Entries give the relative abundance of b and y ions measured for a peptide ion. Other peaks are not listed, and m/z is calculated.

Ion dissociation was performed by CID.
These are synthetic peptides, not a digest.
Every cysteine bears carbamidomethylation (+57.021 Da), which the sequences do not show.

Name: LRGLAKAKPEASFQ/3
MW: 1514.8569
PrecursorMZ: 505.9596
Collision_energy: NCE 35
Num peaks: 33
147.076 124 y1
256.171 2 b5++
270.192 22 b2
294.145 238 y2
320.219 31 b6++
327.214 2 b3
355.737 105 b7++
381.177 29 y3
419.785 410 b8++
439.224 75 y8++
440.298 39 b4
468.311 18 b9++
503.272 1 y9++
511.335 125 b5
532.832 213 b10++
538.790 12 y10++
568.351 590 b11++
581.257 9 y5
611.867 999 b12++
623.843 62 y12++
639.430 118 b6
678.309 132 y6
685.401 71 b13++
701.894 10 y13++
710.467 57 b7
806.404 22 y7
838.562 25 b8
877.441 40 y8
935.615 1 b9
1064.657 4 b10
1135.695 1 b11
1189.658 1 y11
1246.679 1 y12

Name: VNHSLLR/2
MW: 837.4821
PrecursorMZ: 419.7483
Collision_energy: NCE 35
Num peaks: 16
175.119 56 y1
214.119 96 b2
244.663 3 y4++
276.150 4 b5++
288.203 36 y2
313.193 999 y5++
332.692 9 b6++
351.178 169 b3
370.214 362 y6++
401.287 180 y3
438.210 36 b4
488.319 441 y4
551.294 20 b5
625.378 467 y5
664.378 37 b6
739.421 19 y6

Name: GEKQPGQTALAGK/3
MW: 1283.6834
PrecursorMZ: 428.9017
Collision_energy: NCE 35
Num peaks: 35
147.113 2 y1
187.071 165 b2
204.134 12 y2
222.116 3 b4++
230.150 1 y5++
270.642 5 b5++
275.171 28 y3
280.674 43 y6++
299.153 47 b6++
315.166 13 b3
344.703 28 y7++
363.182 121 b7++
373.214 2 y8++
388.255 97 y4
413.706 74 b8++
421.740 76 y9++
443.225 56 b4
449.225 51 b9++
459.293 100 y5
485.769 19 y10++
505.767 22 b10++
541.285 568 b11++
549.817 999 y11++
560.340 236 y6
569.796 3 b12++
597.299 82 b6
614.338 3 y12++
688.399 66 y7
725.358 22 b7
745.420 5 y8
826.405 2 b8
842.473 4 y9
897.442 1 b9
970.532 2 y10
1010.527 1 b10

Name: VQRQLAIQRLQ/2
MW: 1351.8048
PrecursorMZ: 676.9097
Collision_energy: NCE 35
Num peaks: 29
228.134 37 b2
260.160 34 y2
313.193 20 b5++
329.206 4 y5++
348.711 9 b6++
384.235 163 b3
405.253 12 b7++
416.262 78 y3
421.266 1 y7++
469.283 32 b8++
485.296 10 y8++
512.294 79 b4
544.320 150 y4
547.333 999 b9++
563.346 157 y9++
603.875 672 b10++
625.378 117 b5
627.375 75 y10++
657.404 157 y5
696.415 177 b6
728.441 248 y6
809.499 239 b7
841.525 176 y7
937.558 135 b8
969.584 289 y8
1093.659 4 b9
1125.685 4 y9
1206.743 397 b10
1253.744 1 y10

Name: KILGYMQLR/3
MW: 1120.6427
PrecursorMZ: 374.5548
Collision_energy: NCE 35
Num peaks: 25
144.605 2 y2++
175.119 184 y1
178.139 1 b3++
208.634 77 y3++
242.186 35 b2
274.155 406 y4++
288.181 371 b5++
288.203 371 y2
353.701 299 b6++
355.270 184 b3
355.686 184 y5++
384.197 99 y6++
412.292 205 b4
416.262 999 y3
417.731 397 b7++
440.739 115 y7++
474.273 76 b8++
497.281 36 y8++
547.302 242 y4
575.355 621 b5
706.396 66 b6
710.365 2 y5
767.387 3 y6
834.454 8 b7
880.471 1 y7

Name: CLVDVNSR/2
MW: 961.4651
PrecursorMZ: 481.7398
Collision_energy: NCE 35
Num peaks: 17
175.119 6 y1
238.135 1 y4++
262.151 19 y2
274.122 351 b2
295.648 1 y5++
345.182 75 y6++
373.190 311 b3
376.194 150 y3
401.725 3 y7++
475.262 109 y4
488.217 43 b4
587.286 55 b5
590.289 581 y5
689.358 999 y6
701.329 9 b6
788.361 6 b7
802.442 13 y7

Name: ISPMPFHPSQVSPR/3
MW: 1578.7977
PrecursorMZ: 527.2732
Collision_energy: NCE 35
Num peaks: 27
175.119 14 y1
180.106 1 y3++
201.123 94 b2
272.172 7 y2
298.176 3 b3
337.185 1 y6++
359.204 14 y3
385.711 26 y7++
429.217 18 b4
454.228 21 b8++
454.241 21 y8++
458.272 3 y4
527.775 1 y9++
561.774 3 b10++
576.301 89 y10++
586.331 7 y5
611.308 7 b11++
641.822 22 y11++
673.338 3 b6
673.363 3 y6
690.348 999 y12++
733.864 60 y13++
770.416 10 y7
810.397 7 b7
907.449 4 b8
907.474 4 y8
1151.596 1 y10

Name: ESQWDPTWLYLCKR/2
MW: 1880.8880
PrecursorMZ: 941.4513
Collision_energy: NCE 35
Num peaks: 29
303.214 8 y2
345.140 15 b3
463.245 62 y3
519.781 16 y7++
531.220 19 b4
570.305 10 y8++
576.329 91 y4
618.832 251 y9++
646.247 88 b5
739.392 220 y5
743.299 3 b6
769.385 44 y11++
833.414 18 y12++
844.347 13 b7
852.476 186 y6
854.395 21 b13++
1030.427 30 b8
1038.555 94 y7
1139.603 36 y8
1143.510 33 b9
1236.656 999 y9
1306.574 18 b10
1351.683 156 y10
1419.658 11 b11
1537.762 45 y11
1579.689 4 b12
1665.821 1 y12
1707.784 5 b13
1752.853 1 y13

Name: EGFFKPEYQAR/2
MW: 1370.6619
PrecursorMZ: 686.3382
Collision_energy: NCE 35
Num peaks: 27
246.156 7 y2
305.155 1 b5++
334.140 83 b3
353.682 2 b6++
374.215 11 y3
382.190 9 y6++
418.203 5 b7++
446.238 55 y7++
481.208 35 b4
499.735 1 b8++
519.772 46 y8++
537.278 85 y4
593.306 59 y9++
599.282 11 b10++
609.303 26 b5
621.817 114 y10++
666.321 21 y5
706.356 5 b6
763.373 999 y6
835.398 30 b7
891.468 132 y7
998.462 7 b8
1038.537 47 y8
1126.520 6 b9
1185.605 2 y9
1197.557 8 b10
1242.627 1 y10

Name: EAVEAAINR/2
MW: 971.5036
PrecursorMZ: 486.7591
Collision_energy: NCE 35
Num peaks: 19
175.119 70 y1
201.087 153 b2
237.145 13 y4++
289.162 798 y2
300.155 399 b3
337.185 113 y6++
386.719 309 y7++
402.246 999 y3
422.238 19 y8++
429.198 116 b4
473.283 986 y4
500.235 92 b5
544.320 858 y5
571.272 117 b6
673.363 682 y6
684.356 76 b7
772.431 172 y7
798.399 24 b8
843.468 4 y8

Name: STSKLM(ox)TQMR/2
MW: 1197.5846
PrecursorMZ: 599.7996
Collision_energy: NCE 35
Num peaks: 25
175.119 41 y1
189.087 20 b2
259.153 8 b5++
276.119 20 b3
306.159 93 y2
383.194 13 b7++
398.196 16 y6++
404.214 78 b4
434.218 106 y3
447.223 16 b8++
462.244 372 y7++
505.760 993 y8++
512.744 66 b9++
517.298 285 b5
535.266 497 y4
556.284 299 y9++
664.333 113 b6
682.301 592 y5
765.381 47 b7
795.385 999 y6
893.440 42 b8
923.480 112 y7
1010.512 158 y8
1024.480 68 b9
1111.560 1 y9